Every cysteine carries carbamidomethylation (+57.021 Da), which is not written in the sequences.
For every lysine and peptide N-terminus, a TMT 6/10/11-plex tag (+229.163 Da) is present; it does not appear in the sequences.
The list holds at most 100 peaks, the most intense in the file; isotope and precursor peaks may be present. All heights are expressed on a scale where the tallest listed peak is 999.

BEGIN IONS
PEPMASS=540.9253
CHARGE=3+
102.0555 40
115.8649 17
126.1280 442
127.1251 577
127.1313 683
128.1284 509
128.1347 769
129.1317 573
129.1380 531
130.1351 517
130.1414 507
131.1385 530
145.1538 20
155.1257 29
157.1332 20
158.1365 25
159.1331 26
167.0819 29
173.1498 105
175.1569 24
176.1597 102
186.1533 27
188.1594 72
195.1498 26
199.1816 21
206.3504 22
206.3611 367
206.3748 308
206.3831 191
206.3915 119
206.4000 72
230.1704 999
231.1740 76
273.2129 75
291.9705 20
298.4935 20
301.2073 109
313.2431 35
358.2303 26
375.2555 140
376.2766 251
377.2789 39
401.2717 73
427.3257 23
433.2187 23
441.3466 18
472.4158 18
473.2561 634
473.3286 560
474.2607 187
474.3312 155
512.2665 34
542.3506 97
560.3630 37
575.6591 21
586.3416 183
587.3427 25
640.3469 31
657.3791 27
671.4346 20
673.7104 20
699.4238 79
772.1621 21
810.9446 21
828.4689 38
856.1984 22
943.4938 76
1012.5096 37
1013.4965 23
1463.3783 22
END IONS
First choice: unassigned
Neutral mass: 1619.754 Da

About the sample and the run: The sample comes from Homo sapiens. Sample conditions: strain: MCF-7; material: cells; mixed conditions: estrogen; estrogen plus rapamycin. Analysis was carried out on Q Exactive.